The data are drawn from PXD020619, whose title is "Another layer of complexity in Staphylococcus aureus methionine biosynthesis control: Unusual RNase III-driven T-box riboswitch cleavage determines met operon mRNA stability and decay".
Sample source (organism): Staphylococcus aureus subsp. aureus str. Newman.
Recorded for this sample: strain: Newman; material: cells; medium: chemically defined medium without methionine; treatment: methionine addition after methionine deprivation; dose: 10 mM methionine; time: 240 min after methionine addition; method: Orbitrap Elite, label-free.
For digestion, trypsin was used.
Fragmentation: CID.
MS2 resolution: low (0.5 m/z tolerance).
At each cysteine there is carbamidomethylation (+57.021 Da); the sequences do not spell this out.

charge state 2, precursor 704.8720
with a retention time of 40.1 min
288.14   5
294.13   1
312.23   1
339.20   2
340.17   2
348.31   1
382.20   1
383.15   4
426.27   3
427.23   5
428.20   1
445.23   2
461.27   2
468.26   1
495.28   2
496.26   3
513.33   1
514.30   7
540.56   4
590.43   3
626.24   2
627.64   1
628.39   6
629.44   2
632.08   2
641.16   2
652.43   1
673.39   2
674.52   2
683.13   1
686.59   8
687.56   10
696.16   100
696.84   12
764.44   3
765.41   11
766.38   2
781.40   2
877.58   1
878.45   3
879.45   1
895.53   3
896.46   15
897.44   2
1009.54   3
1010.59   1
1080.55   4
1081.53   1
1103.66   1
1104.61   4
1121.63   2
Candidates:
#1 QTVAIMHNPEIR (99%)
PTMs: none | Share of listed intensity explained: 72% | Backbone bonds with an ion: 8 of 11 | Protein match: 2-dehydropantoate 2-reductase (panE, A0A0H3KJ19) | Protein's organism: Staphylococcus aureus
Explained peaks: {"288.14": "y2+", "383.15": "b4-NH3+", "514.30": "y4+", "590.43": "y10++", "628.39": "y5+", "629.44": "y5+ isotope", "696.16": "precursor-H2O++", "696.84": "precursor-NH3++", "764.44": "b7-NH3+", "765.41": "y6+", "766.38": "y6+ isotope", "895.53": "b8+", "896.46": "y7+", "897.44": "y7+ isotope", "1009.54": "y8+", "1010.59": "y8+ isotope", "1080.55": "y9+", "1081.53": "y9+ isotope", "1104.61": "b10-NH3+"}